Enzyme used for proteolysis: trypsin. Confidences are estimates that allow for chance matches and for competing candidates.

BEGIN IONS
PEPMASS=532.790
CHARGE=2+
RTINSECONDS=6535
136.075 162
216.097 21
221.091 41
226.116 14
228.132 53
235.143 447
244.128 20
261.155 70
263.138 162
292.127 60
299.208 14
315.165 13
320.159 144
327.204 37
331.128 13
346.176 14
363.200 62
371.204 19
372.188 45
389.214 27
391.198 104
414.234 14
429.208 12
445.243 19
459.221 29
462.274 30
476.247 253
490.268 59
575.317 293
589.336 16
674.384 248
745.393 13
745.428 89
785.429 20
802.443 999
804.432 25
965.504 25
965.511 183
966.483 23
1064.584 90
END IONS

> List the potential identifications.
VYGAVVSQNK (firm)

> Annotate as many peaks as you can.
136.075  Imm-Y
216.097  int SQ
221.091  int YG
235.143  a2
244.128  y2-NH3
261.155  y2
263.138  b2
292.127  int YGA
315.165  int VSQ
320.159  b3
327.204  int GAVV
363.200  a4
371.204  y3-H2O
372.188  y3-NH3
389.214  y3
391.198  b4
414.234  int VVSQ
429.208  int VSQN
459.221  y4-NH3
462.274  a5
476.247  y4
490.268  b5
575.317  y5
589.336  b6
674.384  y6
745.428  y7
785.429  y8-NH3
802.443  y8
804.432  b8
965.504  y9